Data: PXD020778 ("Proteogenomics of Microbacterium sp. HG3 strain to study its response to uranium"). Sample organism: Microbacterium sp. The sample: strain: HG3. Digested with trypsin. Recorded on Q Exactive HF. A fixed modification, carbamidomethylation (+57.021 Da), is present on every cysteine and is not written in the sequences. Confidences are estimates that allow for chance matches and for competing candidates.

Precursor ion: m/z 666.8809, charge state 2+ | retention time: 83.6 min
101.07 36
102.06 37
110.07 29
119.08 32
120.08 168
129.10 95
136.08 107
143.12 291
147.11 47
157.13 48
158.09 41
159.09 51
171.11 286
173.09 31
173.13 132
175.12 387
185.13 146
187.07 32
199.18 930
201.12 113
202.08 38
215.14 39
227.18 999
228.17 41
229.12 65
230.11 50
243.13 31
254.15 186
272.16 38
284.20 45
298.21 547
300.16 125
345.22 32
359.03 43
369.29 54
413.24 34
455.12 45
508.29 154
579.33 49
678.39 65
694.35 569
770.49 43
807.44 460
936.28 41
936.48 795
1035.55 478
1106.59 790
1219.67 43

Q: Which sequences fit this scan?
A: LLAVELGEYGIR
Probability: 0.99

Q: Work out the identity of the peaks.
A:
imm. E: 102.06
imm. Y: 136.08
int. AV-28: 143.12
int. LA-28: 157.13
y1-17: 158.09
int. AV: 171.11
y1: 175.12
int. LA: 185.13
int. GE: 187.07
a2: 199.18
int. VE-28: 201.12
int. EL-28: 215.14
b2: 227.18
int. VE: 229.12
int. EL: 243.13
int. LAV: 284.20
b3: 298.21
int. AVE: 300.16
y3: 345.22
int. LAVE: 413.24
y4: 508.29
y6: 694.35
y7: 807.44
y8: 936.48
y9: 1035.55
y10: 1106.59
y11: 1219.67

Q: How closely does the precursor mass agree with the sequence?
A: The m/z calculates to 666.8797, so the error is +1.8 ppm.

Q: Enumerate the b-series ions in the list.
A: b2 and b3.

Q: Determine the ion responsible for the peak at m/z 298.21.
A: The peak at m/z 298.21 belongs to b3, i.e. the first 3 residues (LLA), charge 1+.

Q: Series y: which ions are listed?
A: y1, y3, y4, y6, y7, y8, y9, y10 and y11.